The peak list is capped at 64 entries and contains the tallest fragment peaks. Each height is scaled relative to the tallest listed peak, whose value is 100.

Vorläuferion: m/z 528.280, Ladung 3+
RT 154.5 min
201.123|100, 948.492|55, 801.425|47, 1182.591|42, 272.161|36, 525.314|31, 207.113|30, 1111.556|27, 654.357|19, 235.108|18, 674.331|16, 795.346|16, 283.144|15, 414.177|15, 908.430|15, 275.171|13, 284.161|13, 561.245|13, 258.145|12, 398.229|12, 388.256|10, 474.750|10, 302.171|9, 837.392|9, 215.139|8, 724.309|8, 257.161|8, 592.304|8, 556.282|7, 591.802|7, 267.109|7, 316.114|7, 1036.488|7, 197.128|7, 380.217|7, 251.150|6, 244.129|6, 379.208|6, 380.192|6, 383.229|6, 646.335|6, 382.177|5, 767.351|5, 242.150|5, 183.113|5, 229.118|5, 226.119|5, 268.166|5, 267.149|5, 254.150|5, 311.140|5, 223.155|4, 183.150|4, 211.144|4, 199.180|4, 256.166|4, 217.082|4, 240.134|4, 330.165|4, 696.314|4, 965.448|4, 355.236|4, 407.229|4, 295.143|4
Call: SITVAYFFEHIQK
Assignment confidence: confident
Alternative assignments: none in contention
Modified residues: none
Theoretical neutral mass: 1581.8191 Da
Bond coverage: 10 of 12
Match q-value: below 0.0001
Protein match: HPr kinase/phosphorylase (hprK, Q8KBZ7)
Protein positions: 12-24
Species: Chlorobaculum tepidum
Assignments: 183.113 -> b2-H2O+; 197.128 -> internal IT-H2O; 201.123 -> b2+; 207.113 -> internal AY-CO; 215.139 -> internal IT; 223.155 -> internal HI-CO; 235.108 -> internal AY; 242.150 -> internal IQ; 251.150 -> internal HI; 254.150 -> internal TVA-H2O; 257.161 -> y2-H2O+; 258.145 -> y2-NH3+; 267.109 -> internal EH; 267.149 -> internal FF-CO; 272.161 -> internal TVA; 275.171 -> y2+; 283.144 -> internal YF-CO; 284.161 -> b3-H2O+; 295.143 -> internal FF; 302.171 -> b3+; 311.140 -> internal YF; 379.208 -> internal HIQ; 380.192 -> internal EHI; 382.177 -> internal AYF; 383.229 -> b4-H2O+; 388.256 -> y3+; 414.177 -> internal FEH; 474.750 -> y7++; 525.314 -> y4+; 556.282 -> y8++; 561.245 -> internal FFEH; 591.802 -> y9++; 592.304 -> y9++ 13C; 654.357 -> y5+; 801.425 -> y6+; 948.492 -> y7+; 1111.556 -> y8+; 1182.591 -> y9+

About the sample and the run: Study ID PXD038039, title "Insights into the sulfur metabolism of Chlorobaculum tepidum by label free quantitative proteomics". The sample material stems from Chlorobaculum tepidum TLS. Experimental condition: material: whole cell lysate; time: 20 hours post incubation. Digestion enzyme: trypsin. Frag. method: HCD.